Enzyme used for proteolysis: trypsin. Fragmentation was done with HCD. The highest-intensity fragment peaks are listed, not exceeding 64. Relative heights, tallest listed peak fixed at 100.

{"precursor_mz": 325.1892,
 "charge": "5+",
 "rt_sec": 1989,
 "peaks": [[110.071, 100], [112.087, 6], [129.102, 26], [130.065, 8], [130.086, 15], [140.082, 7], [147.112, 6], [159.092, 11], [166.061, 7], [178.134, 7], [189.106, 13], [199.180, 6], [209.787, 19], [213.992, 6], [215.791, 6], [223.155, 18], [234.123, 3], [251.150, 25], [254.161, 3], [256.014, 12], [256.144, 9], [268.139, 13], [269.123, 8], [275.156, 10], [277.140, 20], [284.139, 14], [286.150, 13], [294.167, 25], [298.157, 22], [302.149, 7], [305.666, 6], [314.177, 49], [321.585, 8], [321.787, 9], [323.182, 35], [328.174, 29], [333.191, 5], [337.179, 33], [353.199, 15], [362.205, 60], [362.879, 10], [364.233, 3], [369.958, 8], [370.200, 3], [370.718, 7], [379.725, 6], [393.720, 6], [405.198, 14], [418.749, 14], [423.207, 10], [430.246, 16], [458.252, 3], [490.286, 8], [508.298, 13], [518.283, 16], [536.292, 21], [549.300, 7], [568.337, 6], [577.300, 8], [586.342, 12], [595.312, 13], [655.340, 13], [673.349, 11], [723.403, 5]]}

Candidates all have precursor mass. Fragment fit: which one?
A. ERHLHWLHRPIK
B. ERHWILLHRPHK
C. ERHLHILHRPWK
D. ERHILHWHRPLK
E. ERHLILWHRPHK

Answer C: ERHLHILHRPWK.

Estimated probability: 99%
Matched peaks: 147.112 y1, 333.191 y2, 430.246 y3, 586.342 y4, 723.403 y5, 362.205 y5²⁺, 418.749 y6²⁺, 362.879 y8³⁺, 286.150 b2, 423.207 b3, 536.292 b4, 673.349 b5, 337.179 b5²⁺, 393.720 b6²⁺, 129.102 y1-H2O, 130.086 y1-NH3, 568.337 y4-H2O, 268.139 b2-H2O, 269.123 b2-NH3, 405.198 b3-H2O, 518.283 b4-H2O, 655.340 b5-H2O, 328.174 b5-H2O²⁺, 508.298 a4, 321.585 precursor-H2O⁵⁺, 321.787 precursor-NH3⁵⁺, 223.155 internal HL-CO, 251.150 internal HL, 254.161 internal RP, 256.144 internal PW-CO, 284.139 internal PW, 294.167 internal RH, 364.233 internal LHI, 577.300 internal HRPW, 110.071 immonium H, 112.087 immonium R-NH3, 159.092 immonium W